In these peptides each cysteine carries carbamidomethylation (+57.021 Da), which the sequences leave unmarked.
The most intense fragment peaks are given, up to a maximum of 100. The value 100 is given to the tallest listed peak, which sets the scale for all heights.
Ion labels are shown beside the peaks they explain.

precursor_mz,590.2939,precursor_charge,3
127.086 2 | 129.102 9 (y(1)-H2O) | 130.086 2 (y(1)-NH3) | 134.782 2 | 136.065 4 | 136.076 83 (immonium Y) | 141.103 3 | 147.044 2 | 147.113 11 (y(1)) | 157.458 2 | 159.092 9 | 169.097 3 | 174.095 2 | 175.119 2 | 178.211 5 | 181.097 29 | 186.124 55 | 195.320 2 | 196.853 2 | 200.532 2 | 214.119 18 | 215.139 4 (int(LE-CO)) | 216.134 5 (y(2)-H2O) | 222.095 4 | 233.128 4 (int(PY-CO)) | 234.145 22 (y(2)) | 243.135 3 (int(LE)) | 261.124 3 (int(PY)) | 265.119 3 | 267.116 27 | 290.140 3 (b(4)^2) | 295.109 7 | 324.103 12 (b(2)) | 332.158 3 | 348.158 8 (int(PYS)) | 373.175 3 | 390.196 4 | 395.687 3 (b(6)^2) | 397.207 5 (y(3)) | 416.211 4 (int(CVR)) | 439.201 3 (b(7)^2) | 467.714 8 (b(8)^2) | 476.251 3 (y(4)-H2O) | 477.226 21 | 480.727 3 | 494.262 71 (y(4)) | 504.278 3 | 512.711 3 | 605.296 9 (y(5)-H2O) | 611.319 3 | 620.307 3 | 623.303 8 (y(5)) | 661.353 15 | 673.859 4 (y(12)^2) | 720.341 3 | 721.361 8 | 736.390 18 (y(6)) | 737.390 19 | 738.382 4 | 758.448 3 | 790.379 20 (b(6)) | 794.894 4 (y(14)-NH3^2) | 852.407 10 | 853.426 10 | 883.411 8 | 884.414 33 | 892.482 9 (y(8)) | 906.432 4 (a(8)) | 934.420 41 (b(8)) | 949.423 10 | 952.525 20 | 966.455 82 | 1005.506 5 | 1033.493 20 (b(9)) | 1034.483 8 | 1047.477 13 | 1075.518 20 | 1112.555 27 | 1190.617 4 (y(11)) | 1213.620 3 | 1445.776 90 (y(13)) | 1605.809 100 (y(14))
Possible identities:
1) YCVRPNSGVLEPYSK (confidence 0.99)
Modifications: only the fixed ones
Elemental formula: C78H121N21O24S
Explained intensity: 53%
Cleavages seen: 13 of 14
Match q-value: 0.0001
From protein: Vesicle-associated membrane protein/synaptobrevin-binding protein isoform X1 (LOC113494037, A0A7E5VI16)

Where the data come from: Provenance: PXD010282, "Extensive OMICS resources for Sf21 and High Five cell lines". The study's record names Spodoptera frugiperda and Trichoplusia ni. The sample: strain: High Five; material: cells; extract: tryptic peptides, high pH reversed-phase prefractionated; method: MaxQuant Andromeda peak list, HCD FTMS. Protein cleavage by trypsin. Fragment peaks have been charge-reduced to 1+ wherever their charge could be determined.